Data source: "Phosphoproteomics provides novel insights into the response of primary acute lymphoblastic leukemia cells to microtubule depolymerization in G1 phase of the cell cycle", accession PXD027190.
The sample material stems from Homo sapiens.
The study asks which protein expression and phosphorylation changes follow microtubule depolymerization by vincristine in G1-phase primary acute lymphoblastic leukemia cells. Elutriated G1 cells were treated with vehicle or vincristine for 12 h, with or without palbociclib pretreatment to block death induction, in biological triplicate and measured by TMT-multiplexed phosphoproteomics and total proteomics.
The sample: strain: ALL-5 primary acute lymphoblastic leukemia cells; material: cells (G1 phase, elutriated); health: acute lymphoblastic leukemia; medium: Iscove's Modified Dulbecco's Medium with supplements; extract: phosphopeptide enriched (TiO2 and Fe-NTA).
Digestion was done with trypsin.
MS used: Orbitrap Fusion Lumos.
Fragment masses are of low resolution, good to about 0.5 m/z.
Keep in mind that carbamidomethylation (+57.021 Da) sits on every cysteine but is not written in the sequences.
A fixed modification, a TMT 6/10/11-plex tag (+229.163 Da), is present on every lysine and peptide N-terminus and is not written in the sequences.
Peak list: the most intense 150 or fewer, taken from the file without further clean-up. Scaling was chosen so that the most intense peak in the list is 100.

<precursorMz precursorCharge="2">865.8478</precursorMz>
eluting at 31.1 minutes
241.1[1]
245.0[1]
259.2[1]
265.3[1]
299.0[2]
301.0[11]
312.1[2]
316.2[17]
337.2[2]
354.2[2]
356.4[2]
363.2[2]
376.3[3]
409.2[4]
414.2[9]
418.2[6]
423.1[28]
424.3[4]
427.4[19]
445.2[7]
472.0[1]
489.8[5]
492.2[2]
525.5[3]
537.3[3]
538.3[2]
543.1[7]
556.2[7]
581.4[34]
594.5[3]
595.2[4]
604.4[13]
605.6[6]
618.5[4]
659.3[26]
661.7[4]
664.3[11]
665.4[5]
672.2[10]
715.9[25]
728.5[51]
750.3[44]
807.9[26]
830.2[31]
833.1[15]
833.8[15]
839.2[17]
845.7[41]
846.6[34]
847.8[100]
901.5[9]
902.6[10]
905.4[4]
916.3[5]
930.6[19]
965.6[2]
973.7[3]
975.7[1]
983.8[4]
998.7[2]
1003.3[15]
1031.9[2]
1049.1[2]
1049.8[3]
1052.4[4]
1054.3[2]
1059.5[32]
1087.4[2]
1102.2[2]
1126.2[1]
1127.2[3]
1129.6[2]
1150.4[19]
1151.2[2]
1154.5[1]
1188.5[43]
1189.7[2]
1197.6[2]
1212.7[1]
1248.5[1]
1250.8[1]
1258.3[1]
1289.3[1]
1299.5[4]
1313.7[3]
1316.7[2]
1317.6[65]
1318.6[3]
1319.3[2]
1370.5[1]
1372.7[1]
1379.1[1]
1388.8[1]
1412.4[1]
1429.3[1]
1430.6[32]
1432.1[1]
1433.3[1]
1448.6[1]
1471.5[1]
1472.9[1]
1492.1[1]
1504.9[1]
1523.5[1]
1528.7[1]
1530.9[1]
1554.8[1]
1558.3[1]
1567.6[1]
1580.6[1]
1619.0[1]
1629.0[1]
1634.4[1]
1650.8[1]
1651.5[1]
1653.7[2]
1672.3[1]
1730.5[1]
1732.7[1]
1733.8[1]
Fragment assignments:
* 301.0 = y2+ +S(ph)D
* 414.2 = y3+ +L
* 543.1 = y4+ +E
* 672.2 = y5+ +E
* 916.3 = y7+ +DE
* 1003.3 = y8+ +S
* 1150.4 = y9+ +F
* 418.2 = b2+ +ST
* 581.4 = b3+ +Y
* 728.5 = b4+ +F
* 930.6 = b6+ +SD
* 1059.5 = b7+ +E
* 1188.5 = b8+ +E
* 1317.6 = b9+ +E
* 1430.6 = b10+ +L
* 316.2 = y3-H3PO4+
* 445.2 = y4-H3PO4+
* 905.4 = y8-H3PO4+
* 1052.4 = y9-H3PO4+
* 1299.5 = b9-H2O+
* 1151.2 = y9+ M+1
* 1189.7 = b8+ M+1
* 1318.6 = b9+ M+1
Peptide call: STYFSDEEELS(ph)D
Confidence: 0.99
Theoretical neutral mass: 1729.6811 Da; Bonds covered: 9 of 11; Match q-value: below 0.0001; Neutral mass: 1729.681 Da